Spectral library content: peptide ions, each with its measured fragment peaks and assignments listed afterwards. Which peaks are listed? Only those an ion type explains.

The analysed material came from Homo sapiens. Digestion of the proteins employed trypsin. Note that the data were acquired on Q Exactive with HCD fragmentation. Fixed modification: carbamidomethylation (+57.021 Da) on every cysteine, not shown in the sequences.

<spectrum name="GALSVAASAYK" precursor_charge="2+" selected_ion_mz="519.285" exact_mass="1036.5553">
<productMz>101.072 129.066 129.103 130.087 136.076 147.113 242.150 292.165 310.177 311.171 329.183 381.215 468.248 539.283 610.321 709.390 796.422</productMz>
<rel_int>353 334 753 469 832 608 424 105 438 339 205 181 327 344 974 441 999</rel_int>
<assignment>"a2" "b2" "y1-H2O" "y1-NH3" "immonium Y" "y1" "b3" "y2-H2O" "y2" "b4-H2O" "b4" "y3" "y4" "y5" "y6" "y7" "y8"</assignment>
</spectrum>
Probability correct: 99%

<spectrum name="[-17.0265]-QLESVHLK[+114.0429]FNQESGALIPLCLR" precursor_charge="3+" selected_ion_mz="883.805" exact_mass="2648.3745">
<productMz>101.072 102.056 110.072 120.081 129.067 133.043 158.093 175.119 183.150 187.108 197.129 199.072 199.181 211.144 216.098 217.083 225.124 227.176 240.098 242.151 243.110 251.151 258.110 262.119 271.178 274.122 288.203 329.183 329.690 354.165 371.175 423.191 441.199 448.234 522.258 561.318 641.345 649.332 658.373 677.329 702.854 711.364 771.456 790.411 874.919 955.583 1012.604 1032.554 1099.634 1228.679</productMz>
<rel_int>153 102 459 457 45 31 35 173 214 57 109 38 159 111 59 48 72 58 38 57 43 49 77 58 33 70 49 40 116 54 33 75 48 36 53 34 81 51 999 157 35 31 250 121 33 60 168 68 196 59</rel_int>
<assignment>"immonium Q" "immonium E" "immonium H" "immonium F" "internal-GA" "immonium C(cam)" "y1-NH3" "y1" "internal-IP-CO" "internal-SV" "a2" "internal-ES-H2O" "internal-LI-CO" "internal-IP" "internal-SGA" "internal-ES" "b2" "internal-LI" "internal-QE-H2O" "internal-GAL" "internal-NQ" "internal-HL" "internal-QE" "internal-FN" "y2-NH3" "internal-LC" "y2" "internal-SGAL" "y5(2+)" "b3" "internal-PLC" "b4-H2O" "b4" "y3" "b5-H2O" "y4" "y5-NH3" "a6" "y5" "b6" "b11-NH3(2+)" "b11(2+)" "y6" "b7" "b15-NH3(2+)" "y8" "y9" "b8" "y10" "y11"</assignment>
</spectrum>
Probability correct: 99%

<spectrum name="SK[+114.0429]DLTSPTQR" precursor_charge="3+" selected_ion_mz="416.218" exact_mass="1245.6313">
<productMz>101.072 112.087 158.093 175.119 251.143 285.654 286.152 294.659 303.179 309.156 327.169 330.177 404.227 427.195 445.207 483.267 501.279 558.292 570.302 588.312 641.326 689.359</productMz>
<rel_int>70 51 144 756 683 63 61 78 155 55 72 84 444 70 96 198 999 75 78 305 90 59</rel_int>
<assignment>"immonium Q" "immonium R-NH3" "y1-NH3" "y1" "y4(2+)" "y5-H2O(2+)" "y2-NH3" "y5(2+)" "y2" "internal-PTQ-H2O" "internal-PTQ" "b2" "y3" "b3-H2O" "b3" "y4-H2O" "y4" "b4" "y5-H2O" "y5" "b5-H2O" "y6"</assignment>
</spectrum>
Probability correct: 99%

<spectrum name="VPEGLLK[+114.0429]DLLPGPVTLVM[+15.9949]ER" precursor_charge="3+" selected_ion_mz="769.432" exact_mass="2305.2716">
<productMz>102.056 169.134 175.119 197.129 217.098 284.125 326.172 351.203 397.208 468.283 471.258 480.764 496.279 510.295 525.802 550.267 557.802 584.342 609.365 663.351 700.401 764.399 896.521 953.546 960.525 966.529 1017.540 1050.599 1096.590 1114.595 1192.697</productMz>
<rel_int>270 830 599 585 439 208 160 297 337 154 164 519 253 164 226 300 999 298 220 360 380 889 247 313 205 160 335 944 850 750 203</rel_int>
<assignment>"immonium E" "a2" "y1" "b2" "y3-H2O(2+)" "internal-PEG" "b3" "internal-PGPV" "internal-PEGL" "a5" "internal-LK[+114.0429]D" "y8(2+)" "b5" "internal-PEGLL" "y10-CH4SO(2+)" "y4" "y10(2+)" "internal-LLK[+114.0429]D" "b6" "y5" "y6-CH4SO" "y6" "y8-CH4SO" "y16-H2O(2+)" "y8" "b8" "y9" "y10-CH4SO" "y10-H2O" "y10" "b10"</assignment>
</spectrum>
Probability correct: 99%

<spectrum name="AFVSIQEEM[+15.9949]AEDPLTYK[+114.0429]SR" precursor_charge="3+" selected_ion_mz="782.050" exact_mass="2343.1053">
<productMz>101.072 102.056 120.081 136.076 175.119 191.118 219.113 262.152 318.182 326.173 329.183 387.153 387.204 405.215 427.221 480.769 489.774 500.288 504.290 649.342 667.355 768.404 881.489 978.540 1093.569 1293.649</productMz>
<rel_int>223 158 528 74 117 740 999 141 146 95 59 62 169 68 74 72 160 56 201 150 293 438 73 542 153 84</rel_int>
<assignment>"immonium Q" "immonium E" "immonium F" "immonium Y" "y1" "a2" "b2" "y2" "b3" "internal-DPL" "internal-SIQ" "internal-QEE" "b4-H2O" "b4" "internal-DPLT" "y7-H2O(2+)" "y7(2+)" "b5-H2O" "y3" "y4-H2O" "y4" "y5" "y6" "y7" "y8" "y10"</assignment>
</spectrum>
Probability correct: 90%